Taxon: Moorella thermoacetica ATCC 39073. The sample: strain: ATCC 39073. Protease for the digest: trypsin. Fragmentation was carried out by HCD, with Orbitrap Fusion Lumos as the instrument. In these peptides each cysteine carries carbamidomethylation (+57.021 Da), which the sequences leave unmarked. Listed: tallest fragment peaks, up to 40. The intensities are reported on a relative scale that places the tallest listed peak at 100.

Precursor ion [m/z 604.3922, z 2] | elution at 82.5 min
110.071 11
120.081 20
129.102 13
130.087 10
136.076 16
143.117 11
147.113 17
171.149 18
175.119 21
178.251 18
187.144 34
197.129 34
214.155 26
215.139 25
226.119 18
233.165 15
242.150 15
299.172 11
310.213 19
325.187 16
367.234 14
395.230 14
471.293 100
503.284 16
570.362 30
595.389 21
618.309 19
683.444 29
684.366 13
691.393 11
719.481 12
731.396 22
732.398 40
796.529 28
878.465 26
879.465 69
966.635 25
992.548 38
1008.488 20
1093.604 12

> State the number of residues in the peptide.
11 residues long.

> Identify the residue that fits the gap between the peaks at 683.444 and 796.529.
Subtraction gives 113.085, which matches the residue mass of leucine or isoleucine (L/I) (113.084).

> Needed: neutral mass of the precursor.
That works out to 1206.770 Da: (m/z − 1.00728) × 2.

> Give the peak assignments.
y1 147.113 | y4 471.293 | y5 570.362 | y6 683.444 | y7 796.529 | y9 966.635 | b2 242.150 | b3 299.172 | y1-H2O 129.102 | y1-NH3 130.087 | b4-NH3 395.230 | b7-H2O 719.481 | a2 214.155 | p-H2O(2+) 595.389 | internal-IVP 310.213 | internal-VPQ 325.187

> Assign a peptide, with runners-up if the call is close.
QLGLLIVPQVK 0.99
Further peaks fit a co-eluting peptide: LTIFLDGEGIK (2+), giving b2 215.139 | y5 503.284 | y6 618.309 | y7 731.396 | y8 878.465